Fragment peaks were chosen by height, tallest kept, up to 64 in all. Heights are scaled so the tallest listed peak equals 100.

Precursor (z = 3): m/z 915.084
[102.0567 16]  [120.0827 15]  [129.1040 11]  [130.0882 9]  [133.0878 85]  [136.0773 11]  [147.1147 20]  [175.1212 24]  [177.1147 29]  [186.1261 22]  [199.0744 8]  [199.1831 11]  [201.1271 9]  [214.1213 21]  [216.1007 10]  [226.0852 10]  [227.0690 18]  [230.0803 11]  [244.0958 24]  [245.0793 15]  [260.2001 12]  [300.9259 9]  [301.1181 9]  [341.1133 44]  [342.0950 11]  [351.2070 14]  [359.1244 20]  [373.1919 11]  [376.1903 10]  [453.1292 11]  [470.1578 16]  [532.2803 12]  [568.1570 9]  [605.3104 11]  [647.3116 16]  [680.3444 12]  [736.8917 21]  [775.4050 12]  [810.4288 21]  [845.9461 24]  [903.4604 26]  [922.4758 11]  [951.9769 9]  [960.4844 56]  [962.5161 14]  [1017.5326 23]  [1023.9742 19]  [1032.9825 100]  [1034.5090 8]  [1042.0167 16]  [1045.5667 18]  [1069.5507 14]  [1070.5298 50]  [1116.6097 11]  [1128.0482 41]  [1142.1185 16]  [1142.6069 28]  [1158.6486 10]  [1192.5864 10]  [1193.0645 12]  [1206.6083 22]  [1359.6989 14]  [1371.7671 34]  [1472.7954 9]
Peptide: EDNEDGYDDAFLNEVIEKDEIDR 99%
Mods: none
Molecular formula: C115H171N29O49
Share of listed intensity explained: 32%
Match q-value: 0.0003
Protein: Type III restriction-modification system methylation subunit (mod, A0A1Z5AXG4)
Location: 113-135
Protein's organism: Carnobacterium maltaromaticum
Observed mass: 2742.230 Da
Ions assigned: y1 = 175.1212; y4 = 532.2803; y5 = 647.3116; y6 = 775.4050; y8 = 1017.5326; y9 = 1116.6097; y11 = 1359.6989; y11(2+) = 680.3444; y12(2+) = 736.8917; y13(2+) = 810.4288; y14(2+) = 845.9461; y15(2+) = 903.4604; y20(2+) = 1193.0645; b2 = 245.0793; b3 = 359.1244; y16-18(2+) = 951.9769; b2-18 = 227.0690; b3-18 = 341.1133; b3-17 = 342.0950; b4-18 = 470.1578; a1 = 102.0567; imm. F = 120.0827; imm. Y = 136.0773

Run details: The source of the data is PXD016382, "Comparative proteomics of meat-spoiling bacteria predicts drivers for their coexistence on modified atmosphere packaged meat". The sample was digested using trypsin. Acquired on Q Exactive HF-X with HCD.